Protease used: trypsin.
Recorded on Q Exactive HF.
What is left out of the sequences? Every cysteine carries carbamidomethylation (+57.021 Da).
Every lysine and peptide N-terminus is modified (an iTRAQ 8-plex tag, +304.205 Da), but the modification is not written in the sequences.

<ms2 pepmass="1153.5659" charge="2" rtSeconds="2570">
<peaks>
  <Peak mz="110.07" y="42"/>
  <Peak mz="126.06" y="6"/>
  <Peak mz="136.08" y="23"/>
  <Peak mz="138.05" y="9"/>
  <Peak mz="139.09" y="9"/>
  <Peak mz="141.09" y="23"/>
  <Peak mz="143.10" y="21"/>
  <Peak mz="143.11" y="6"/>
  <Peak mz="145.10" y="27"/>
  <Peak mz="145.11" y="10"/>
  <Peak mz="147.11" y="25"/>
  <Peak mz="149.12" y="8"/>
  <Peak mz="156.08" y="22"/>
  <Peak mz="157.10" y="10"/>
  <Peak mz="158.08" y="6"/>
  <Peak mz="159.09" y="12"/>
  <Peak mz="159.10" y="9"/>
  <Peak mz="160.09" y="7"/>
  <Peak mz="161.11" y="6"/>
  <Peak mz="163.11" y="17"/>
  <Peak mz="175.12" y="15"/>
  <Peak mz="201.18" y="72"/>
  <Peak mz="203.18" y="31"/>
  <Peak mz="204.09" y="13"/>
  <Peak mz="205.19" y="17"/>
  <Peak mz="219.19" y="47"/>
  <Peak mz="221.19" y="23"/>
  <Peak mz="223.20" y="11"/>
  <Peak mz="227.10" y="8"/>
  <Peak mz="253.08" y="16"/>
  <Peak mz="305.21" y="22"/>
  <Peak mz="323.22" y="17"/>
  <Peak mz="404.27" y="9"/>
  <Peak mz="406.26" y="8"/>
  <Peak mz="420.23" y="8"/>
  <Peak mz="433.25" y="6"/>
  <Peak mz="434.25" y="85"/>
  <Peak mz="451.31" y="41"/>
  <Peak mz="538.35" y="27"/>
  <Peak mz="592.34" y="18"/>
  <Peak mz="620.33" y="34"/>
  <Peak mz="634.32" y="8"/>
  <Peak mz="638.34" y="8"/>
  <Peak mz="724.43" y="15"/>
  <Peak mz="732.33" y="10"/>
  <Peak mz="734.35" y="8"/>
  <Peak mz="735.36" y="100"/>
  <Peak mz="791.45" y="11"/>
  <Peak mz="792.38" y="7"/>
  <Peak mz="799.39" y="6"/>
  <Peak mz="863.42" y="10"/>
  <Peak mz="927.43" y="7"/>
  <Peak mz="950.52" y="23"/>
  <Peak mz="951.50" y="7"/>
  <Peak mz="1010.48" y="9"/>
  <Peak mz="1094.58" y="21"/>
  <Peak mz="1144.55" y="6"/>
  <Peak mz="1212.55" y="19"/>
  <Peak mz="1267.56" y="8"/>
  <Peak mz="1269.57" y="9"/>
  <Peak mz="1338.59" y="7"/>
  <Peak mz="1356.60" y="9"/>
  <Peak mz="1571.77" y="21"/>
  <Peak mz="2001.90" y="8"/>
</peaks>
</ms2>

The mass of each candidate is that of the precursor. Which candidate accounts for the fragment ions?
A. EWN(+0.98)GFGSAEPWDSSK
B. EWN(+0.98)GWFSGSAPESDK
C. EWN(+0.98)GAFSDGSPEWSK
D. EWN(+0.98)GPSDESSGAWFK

The peptide is EWN(+0.98)GAFSDGSPEWSK (C). Compare the matched b and y ions: 7 for A, 11 for B, 15 for C and 6 for D.

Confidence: secure
Peak labels:
Imm-W: 159.09
PE internal: 227.10
a1: 406.26
b1: 434.25
y1: 451.31
y2: 538.35
a2: 592.34
b2: 620.33
y3: 724.43
b3: 735.36
b4: 792.38
b5: 863.42
y5: 950.52
b6: 1010.48
y7: 1094.58
precursor-H2O 2+: 1144.55
b8: 1212.55
b9: 1269.57
b10-H2O: 1338.59
b10: 1356.60
y12: 1571.77